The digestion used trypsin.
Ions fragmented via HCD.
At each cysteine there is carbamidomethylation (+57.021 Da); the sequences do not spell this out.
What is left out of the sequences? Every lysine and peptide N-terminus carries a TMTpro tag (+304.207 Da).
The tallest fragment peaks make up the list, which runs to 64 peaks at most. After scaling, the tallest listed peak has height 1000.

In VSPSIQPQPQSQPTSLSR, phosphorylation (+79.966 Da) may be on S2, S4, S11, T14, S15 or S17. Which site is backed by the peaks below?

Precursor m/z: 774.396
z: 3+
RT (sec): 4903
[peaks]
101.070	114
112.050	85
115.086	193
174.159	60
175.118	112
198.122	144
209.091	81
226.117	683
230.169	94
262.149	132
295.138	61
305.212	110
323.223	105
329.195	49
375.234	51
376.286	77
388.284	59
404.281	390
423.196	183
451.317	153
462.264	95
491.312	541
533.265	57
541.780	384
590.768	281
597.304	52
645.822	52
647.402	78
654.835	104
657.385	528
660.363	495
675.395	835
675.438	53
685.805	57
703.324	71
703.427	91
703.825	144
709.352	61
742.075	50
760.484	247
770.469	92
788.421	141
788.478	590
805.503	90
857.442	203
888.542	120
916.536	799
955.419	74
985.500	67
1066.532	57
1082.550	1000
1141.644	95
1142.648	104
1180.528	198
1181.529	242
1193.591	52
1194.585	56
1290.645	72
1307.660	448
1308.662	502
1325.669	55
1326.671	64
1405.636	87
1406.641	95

Putting the modification on S11 matches y(6) at 660.363 and y(7) at 788.421; putting it on T14 does not. A fit to y(4) at 462.264, y(6) at 660.363 and y(7) at 788.421 is obtained with S11 and not with S15. The evidence from y(2) at 262.149, y(6) at 660.363 and y(7) at 788.421 fits S11 and not S17. The answer is S11, corresponding to VSPSIQPQPQS(+79.97)QPTSLSR.

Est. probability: 99%
Ions assigned: 175.118 -> y(1); 262.149 -> y(2); 375.234 -> y(3); 462.264 -> y(4); 660.363 -> y(6); 788.421 -> y(7); 955.419 -> y(8); 1180.528 -> y(10); 590.768 -> y(10)^2; 1405.636 -> y(12); 703.324 -> y(12)^2; 404.281 -> b(1); 491.312 -> b(2); 675.395 -> b(4); 788.478 -> b(5); 916.536 -> b(6); 1141.644 -> b(8); 857.442 -> y(8)-98; 985.500 -> y(9)-98; 1082.550 -> y(10)-98; 541.780 -> y(10)-98^2; 1307.660 -> y(12)-98; 657.385 -> b(4)-18; 770.469 -> b(5)-18; 376.286 -> a(1); 647.402 -> a(4); 760.484 -> a(5); 888.542 -> a(6); 198.122 -> int(QP-28); 226.117 -> int(QP); 101.070 -> Q immonium; 305.212 -> whole tag; 1142.648 -> b(8) M+1; 1181.529 -> y(10) M+1; 1308.662 -> y(12)-98 M+1; 1406.641 -> y(12) M+1